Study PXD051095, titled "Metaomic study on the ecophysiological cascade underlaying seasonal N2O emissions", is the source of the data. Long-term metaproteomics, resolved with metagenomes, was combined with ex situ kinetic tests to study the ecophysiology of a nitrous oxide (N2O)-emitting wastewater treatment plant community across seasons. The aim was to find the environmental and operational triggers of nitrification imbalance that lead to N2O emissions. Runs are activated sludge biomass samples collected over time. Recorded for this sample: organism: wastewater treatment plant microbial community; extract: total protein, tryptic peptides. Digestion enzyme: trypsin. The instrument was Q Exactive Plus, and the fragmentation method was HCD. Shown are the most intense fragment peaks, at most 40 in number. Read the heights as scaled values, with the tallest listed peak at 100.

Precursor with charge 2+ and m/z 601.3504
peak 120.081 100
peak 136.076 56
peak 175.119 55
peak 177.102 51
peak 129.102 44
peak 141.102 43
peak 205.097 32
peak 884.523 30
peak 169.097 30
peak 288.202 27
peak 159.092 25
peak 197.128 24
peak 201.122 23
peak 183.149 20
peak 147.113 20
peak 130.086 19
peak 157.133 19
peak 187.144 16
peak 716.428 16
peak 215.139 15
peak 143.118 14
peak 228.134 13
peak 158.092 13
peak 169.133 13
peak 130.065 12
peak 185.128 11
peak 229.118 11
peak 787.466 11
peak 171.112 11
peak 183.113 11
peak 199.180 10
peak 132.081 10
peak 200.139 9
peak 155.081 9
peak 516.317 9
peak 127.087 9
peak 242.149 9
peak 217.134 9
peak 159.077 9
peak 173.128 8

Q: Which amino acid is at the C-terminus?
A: Arginine [R].

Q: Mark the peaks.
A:
m/z 120.081: immonium F
m/z 175.119: y1
m/z 177.102: a2
m/z 205.097: b2
m/z 884.523: y8
m/z 288.202: y2
m/z 716.428: y6
m/z 158.092: y1-17
m/z 787.466: y7
m/z 516.317: y4

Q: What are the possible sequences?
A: GFLPASLVELR (0.99)

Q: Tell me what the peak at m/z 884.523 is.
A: Identity of m/z 884.523: y8 - the last 8 residues (PASLVELR), charge 1+.